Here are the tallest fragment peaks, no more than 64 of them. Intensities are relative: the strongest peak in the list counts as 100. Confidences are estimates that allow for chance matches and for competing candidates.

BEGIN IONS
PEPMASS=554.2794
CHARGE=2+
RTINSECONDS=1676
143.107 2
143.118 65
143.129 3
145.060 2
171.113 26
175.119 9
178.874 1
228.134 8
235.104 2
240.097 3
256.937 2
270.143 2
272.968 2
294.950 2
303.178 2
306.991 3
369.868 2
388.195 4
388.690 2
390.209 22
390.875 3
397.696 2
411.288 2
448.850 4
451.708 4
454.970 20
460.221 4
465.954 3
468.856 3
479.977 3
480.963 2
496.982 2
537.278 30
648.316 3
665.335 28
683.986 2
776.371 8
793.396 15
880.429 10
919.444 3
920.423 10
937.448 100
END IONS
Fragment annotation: 175.12 (y1+ +R); 303.18 (y2+ +Q); 390.21 (y3+ +S); 537.28 (y4+ +F); 665.34 (y5+ +Q); 793.40 (y6+ +Q); 880.43 (y7+ +S); 937.45 (y8+ +G); 171.11 (b2+ +AV); 228.13 (b3+ +G); 648.32 (y5-NH3+); 776.37 (y6-NH3+); 388.20 (y6-H2O++); 388.69 (y6-NH3++); 919.44 (y8-H2O+); 920.42 (y8-NH3+); 460.22 (y8-H2O++); 143.12 (a2+); 145.06 (int GS)
Proposed peptide: AVGSQQFSQR
Confidence: 0.99
Chemical formula: C46H74N16O16
Precursor mass error: -2.4 ppm
Bonds covered: 8 of 9
Measured neutral mass: 1106.544 Da
Order not fixed by the main ion series: A1-V2

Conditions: In terms of species, the sample is from Homo sapiens. Peptides were fragmented with HCD.